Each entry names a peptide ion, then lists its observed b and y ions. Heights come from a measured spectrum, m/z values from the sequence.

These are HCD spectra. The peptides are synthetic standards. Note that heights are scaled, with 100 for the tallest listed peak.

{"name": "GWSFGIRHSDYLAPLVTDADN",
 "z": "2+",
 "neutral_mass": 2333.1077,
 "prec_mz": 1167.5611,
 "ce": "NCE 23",
 "peak_list": {"244.108": [2, "b2"], "319.125": [4, "y3"], "535.199": [22, "y5"], "634.268": [13, "y6"], "653.802": [3, "b11(2+)"], "710.344": [9, "b12(2+)"], "745.862": [33, "b13(2+)"], "794.389": [7, "b14(2+)"], "804.415": [4, "b7"], "844.405": [91, "y8"], "850.931": [28, "b15(2+)"], "900.450": [53, "y16(2+)"], "900.465": [53, "b16(2+)"], "915.442": [23, "y9"], "941.474": [6, "b8"], "950.989": [17, "b17(2+)"], "1008.502": [49, "b18(2+)"], "1044.021": [14, "b19(2+)"], "1046.011": [7, "y19(2+)"], "1101.534": [56, "b20(2+)"], "1143.533": [15, "b10"], "1191.589": [5, "y11"], "1306.596": [8, "b11"], "1306.616": [8, "y12"], "1419.680": [33, "b12"], "1490.718": [100, "b13"], "1700.854": [12, "b15"], "1799.892": [16, "y16"], "1799.923": [16, "b16"]}}

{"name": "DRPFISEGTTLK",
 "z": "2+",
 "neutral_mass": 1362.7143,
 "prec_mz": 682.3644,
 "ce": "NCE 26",
 "peak_list": {"147.113": [16, "y1"], "260.197": [12, "y2"], "272.135": [17, "b2"], "361.245": [5, "y3"], "451.722": [2, "b8(2+)"], "502.246": [1, "b9(2+)"], "516.257": [1, "b4"], "519.314": [8, "y5"], "546.800": [5, "y10(2+)"], "552.770": [1, "b10(2+)"], "609.312": [1, "b11(2+)"], "624.851": [100, "y11(2+)"], "629.341": [7, "b5"], "648.356": [1, "y6"], "716.373": [2, "b6"], "735.388": [6, "y7"], "845.415": [7, "b7"], "848.472": [2, "y8"], "902.437": [3, "b8"], "995.541": [1, "y9"], "1003.484": [5, "b9"], "1092.594": [17, "y10"], "1104.532": [12, "b10"], "1217.616": [13, "b11"]}}

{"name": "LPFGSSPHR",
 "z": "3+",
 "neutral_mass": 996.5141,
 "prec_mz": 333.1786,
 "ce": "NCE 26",
 "peak_list": {"156.593": [1, "y2(2+)"], "175.119": [13, "y1"], "205.119": [17, "y3(2+)"], "211.144": [6, "b2"], "248.635": [6, "y4(2+)"], "292.151": [4, "y5(2+)"], "312.178": [13, "y2"], "320.662": [29, "y6(2+)"], "394.196": [56, "y7(2+)"], "409.231": [43, "y3"], "442.722": [45, "y8(2+)"], "496.263": [19, "y4"], "502.266": [1, "b5"], "583.295": [28, "y5"], "589.298": [1, "b6"], "640.316": [100, "y6"], "787.385": [47, "y7"]}}

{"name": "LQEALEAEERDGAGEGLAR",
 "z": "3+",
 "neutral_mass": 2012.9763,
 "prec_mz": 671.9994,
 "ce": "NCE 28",
 "peak_list": {"175.119": [3, "y1"], "242.150": [31, "b2"], "246.156": [1, "y2"], "371.193": [10, "b3"], "416.262": [3, "y4"], "442.230": [4, "b4"], "501.260": [4, "y10(2+)"], "555.314": [1, "b5"], "565.781": [9, "y11(2+)"], "602.326": [3, "y6"], "630.302": [8, "y12(2+)"], "665.821": [25, "y13(2+)"], "730.342": [32, "y14(2+)"], "786.884": [23, "y15(2+)"], "822.403": [33, "y16(2+)"], "845.411": [2, "y9"], "886.924": [100, "y17(2+)"], "950.953": [8, "y18(2+)"]}}

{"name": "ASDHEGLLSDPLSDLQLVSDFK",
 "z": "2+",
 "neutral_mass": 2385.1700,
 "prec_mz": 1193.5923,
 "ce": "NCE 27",
 "peak_list": {"294.181": [21, "y2"], "496.240": [44, "y4"], "540.205": [24, "b5"], "595.309": [19, "y5"], "708.393": [20, "y6"], "710.310": [38, "b7"], "823.394": [31, "b8"], "910.427": [18, "b9"], "1025.453": [100, "b10"], "1057.044": [31, "y19(2+)"], "1151.594": [14, "y10"], "1361.731": [64, "y12"], "1476.758": [24, "y13"], "1563.790": [22, "y14"], "1676.874": [14, "y15"], "1678.792": [14, "b16"], "1890.944": [14, "b18"]}}

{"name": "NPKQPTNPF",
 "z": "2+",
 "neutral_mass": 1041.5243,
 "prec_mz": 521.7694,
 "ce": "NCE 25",
 "peak_list": {"166.086": [1, "y1"], "212.103": [2, "b2"], "263.139": [100, "y2"], "333.682": [1, "b6(2+)"], "340.198": [4, "b3"], "377.182": [6, "y3"], "390.704": [4, "b7(2+)"], "439.230": [6, "b8(2+)"], "464.748": [10, "y8(2+)"], "468.257": [10, "b4"], "478.230": [1, "y4"], "575.282": [6, "y5"], "666.357": [8, "b6"], "703.341": [3, "y6"], "780.400": [42, "b7"], "831.436": [3, "y7"], "928.489": [1, "y8"]}}

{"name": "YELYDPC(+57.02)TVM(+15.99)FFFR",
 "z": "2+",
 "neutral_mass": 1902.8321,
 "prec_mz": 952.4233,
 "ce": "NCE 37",
 "peak_list": {"175.119": [9, "y1"], "293.113": [100, "b2"], "322.187": [5, "y2"], "406.197": [10, "b3"], "469.256": [5, "y3"], "562.257": [1, "y8(2+)"], "569.261": [1, "b4"], "610.783": [5, "y9(2+)"], "616.324": [8, "y4"], "763.360": [5, "y5"], "862.428": [3, "y6"], "963.476": [5, "y7"], "1123.506": [4, "y8"], "1220.559": [16, "y9"], "1335.586": [3, "y10"], "1498.649": [1, "y11"]}}

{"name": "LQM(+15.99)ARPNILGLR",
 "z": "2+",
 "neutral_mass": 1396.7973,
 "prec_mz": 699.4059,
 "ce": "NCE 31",
 "peak_list": {"175.119": [100, "y1"], "242.150": [32, "b2"], "288.203": [31, "y2"], "345.224": [9, "y3"], "389.185": [3, "b3"], "391.748": [2, "y7(2+)"], "414.213": [4, "b7(2+)"], "458.309": [7, "y4"], "469.798": [4, "y8(2+)"], "470.755": [5, "b8(2+)"], "505.317": [21, "y9(2+)"], "555.808": [8, "b10(2+)"], "782.488": [85, "y7"], "940.503": [5, "b8"], "1053.587": [7, "b9"], "1110.609": [6, "b10"], "1223.693": [9, "b11"]}}

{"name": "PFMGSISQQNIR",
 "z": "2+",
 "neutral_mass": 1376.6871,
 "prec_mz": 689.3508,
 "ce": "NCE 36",
 "peak_list": {"175.119": [19, "y1"], "245.128": [84, "b2"], "288.203": [5, "y2"], "376.169": [5, "b3"], "402.246": [6, "y3"], "433.190": [5, "b4"], "520.222": [4, "b5"], "530.305": [10, "y4"], "633.307": [1, "b6"], "658.363": [10, "y5"], "745.395": [61, "y6"], "858.479": [23, "y7"], "945.511": [23, "y8"], "1002.533": [99, "y9"], "1133.573": [100, "y10"], "1280.642": [34, "y11"]}}

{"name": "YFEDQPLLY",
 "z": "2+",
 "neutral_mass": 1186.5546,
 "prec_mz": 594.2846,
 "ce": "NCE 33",
 "peak_list": {"182.081": [100, "y1"], "295.165": [34, "y2"], "311.139": [13, "b2"], "440.182": [8, "b3"], "505.302": [14, "y4"], "555.209": [9, "b4"], "683.267": [55, "b5"]}}

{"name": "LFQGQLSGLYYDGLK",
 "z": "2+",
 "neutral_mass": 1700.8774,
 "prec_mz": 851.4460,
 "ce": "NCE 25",
 "peak_list": {"147.113": [15, "y1"], "260.197": [3, "y2"], "261.160": [50, "b2"], "317.218": [32, "y3"], "389.218": [54, "b3"], "432.245": [23, "y4"], "446.240": [18, "b4"], "508.258": [1, "y9(2+)"], "564.800": [1, "y10(2+)"], "574.298": [33, "b5"], "595.309": [32, "y5"], "628.830": [2, "y11(2+)"], "657.340": [1, "y12(2+)"], "687.382": [32, "b6"], "721.370": [66, "y13(2+)"], "758.372": [42, "y6"], "774.414": [10, "b7"], "794.904": [18, "y14(2+)"], "831.436": [4, "b8"], "871.456": [10, "y7"], "928.477": [57, "y8"], "944.520": [8, "b9"], "1015.509": [100, "y9"], "1107.583": [4, "b10"], "1128.594": [53, "y10"], "1256.652": [13, "y11"], "1270.647": [1, "b11"], "1313.674": [59, "y12"], "1385.674": [1, "b12"], "1441.732": [13, "y13"], "1555.779": [1, "b14"], "1588.801": [1, "y14"]}}